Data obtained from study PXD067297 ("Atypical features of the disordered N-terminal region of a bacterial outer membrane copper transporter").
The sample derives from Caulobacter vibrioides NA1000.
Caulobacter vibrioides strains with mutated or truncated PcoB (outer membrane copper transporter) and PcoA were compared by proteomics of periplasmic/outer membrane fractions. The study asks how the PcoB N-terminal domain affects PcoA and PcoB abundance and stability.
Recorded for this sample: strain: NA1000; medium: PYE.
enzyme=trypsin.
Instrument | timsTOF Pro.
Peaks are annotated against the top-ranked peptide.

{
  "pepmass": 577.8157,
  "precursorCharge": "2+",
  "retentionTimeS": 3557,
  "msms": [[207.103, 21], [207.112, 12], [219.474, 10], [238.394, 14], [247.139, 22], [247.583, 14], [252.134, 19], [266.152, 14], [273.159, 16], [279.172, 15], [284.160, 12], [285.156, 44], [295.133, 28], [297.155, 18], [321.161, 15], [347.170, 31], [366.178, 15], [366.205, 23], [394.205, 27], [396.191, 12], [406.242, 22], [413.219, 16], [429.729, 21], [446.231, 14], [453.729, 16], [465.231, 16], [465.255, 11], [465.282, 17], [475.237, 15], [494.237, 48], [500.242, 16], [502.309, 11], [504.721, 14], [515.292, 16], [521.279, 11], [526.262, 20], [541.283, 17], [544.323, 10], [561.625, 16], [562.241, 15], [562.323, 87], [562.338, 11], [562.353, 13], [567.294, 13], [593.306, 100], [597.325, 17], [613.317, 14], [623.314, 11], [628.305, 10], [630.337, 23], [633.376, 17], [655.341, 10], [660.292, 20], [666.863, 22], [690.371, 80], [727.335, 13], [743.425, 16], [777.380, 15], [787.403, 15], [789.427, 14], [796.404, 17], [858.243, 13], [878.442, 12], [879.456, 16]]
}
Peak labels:
  279.172 y2 +FI
  366.205 y3 +S
  562.323 y5 +PV
  247.139 b2 +VF
  465.255 b4 +FA
  593.306 b5 +Q
  690.371 b6 +P
  789.427 b7 +V
  544.323 y5-H2O
  266.152 internal PVS-H2O
  284.160 internal PVS
  297.155 internal AQP
  347.170 internal FAQ
Best match: VFFAQPVSFI
Posterior probability: 98%
Modified residues: none
Formula: C59H83N11O13
Calculated mass: 1153.6172 Da
Precursor error: -0.3 ppm
Backbone bonds with an ion: 6 of 9
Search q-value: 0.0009
Protein match: Probable GTP-binding protein EngB (engB, B8H1E7)
Location: 31-40
Precursor neutral mass: 1153.617 Da